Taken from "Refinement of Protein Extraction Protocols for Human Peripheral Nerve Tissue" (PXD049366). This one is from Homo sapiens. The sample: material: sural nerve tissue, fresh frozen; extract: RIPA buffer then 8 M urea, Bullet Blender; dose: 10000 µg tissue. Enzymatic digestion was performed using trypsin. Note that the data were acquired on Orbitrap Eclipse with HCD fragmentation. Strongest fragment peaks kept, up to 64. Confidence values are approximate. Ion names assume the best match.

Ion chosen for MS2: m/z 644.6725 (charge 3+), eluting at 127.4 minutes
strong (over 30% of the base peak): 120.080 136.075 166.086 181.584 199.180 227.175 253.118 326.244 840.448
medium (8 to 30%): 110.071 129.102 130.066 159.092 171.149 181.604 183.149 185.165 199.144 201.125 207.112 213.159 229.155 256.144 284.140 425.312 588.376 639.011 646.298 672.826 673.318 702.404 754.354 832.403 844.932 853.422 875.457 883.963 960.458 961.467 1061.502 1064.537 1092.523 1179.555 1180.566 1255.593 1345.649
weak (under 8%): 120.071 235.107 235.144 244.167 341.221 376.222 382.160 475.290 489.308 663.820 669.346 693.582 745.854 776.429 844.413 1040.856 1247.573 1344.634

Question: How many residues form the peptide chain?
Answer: Number of residues: 15.

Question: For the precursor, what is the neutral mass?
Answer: (m/z − 1.00728) × 3 = 1930.996 Da.

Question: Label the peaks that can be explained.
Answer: 166.086 is y1 +F; 253.118 is y2 +S; 382.160 is y3 +E; 832.403 is y6 +RFF; 960.458 is y7 +Q; 1061.502 is y8 +T; 1247.573 is y9 +W; 1344.634 is y10 +P; 672.826 is y10(2+); 754.354 is y11(2+) +Y; 853.422 is y13(2+) +VV; 227.175 is b2 +LL; 326.244 is b3 +V; 425.312 is b4 +V; 588.376 is b5 +Y; 702.404 is b11(2+); 840.448 is b13(2+) +FE; 883.963 is b14(2+) +S; 235.107 is y2-H2O; 663.820 is y10-H2O(2+); 844.413 is y13-H2O(2+); 875.457 is b14-NH3(2+); 199.180 is a2; 171.149 is internal VV-CO; 185.165 is internal LV-CO; 199.144 is internal VV; 213.159 is internal LV; 256.144 is internal PW-CO; 284.140 is internal PW; 475.290 is internal LVVY; 669.346 is internal PWTQR; 120.080 is Imm-F; 136.075 is Imm-Y; 159.092 is Imm-W

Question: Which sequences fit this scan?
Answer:
- LLVVYPWTQRFFESF (prob. 99%)

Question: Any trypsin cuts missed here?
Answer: 1 missed: after R10.

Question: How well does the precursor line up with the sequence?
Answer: Expected m/z 644.6733; deviation -1.3 ppm.

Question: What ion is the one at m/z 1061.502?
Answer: For m/z 1061.502, the assignment is y8: the last 8 residues (TQRFFESF), charge 1+.

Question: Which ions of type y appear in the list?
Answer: y1, y2, y3, y6, y7, y8, y9, y10, y11 and y13.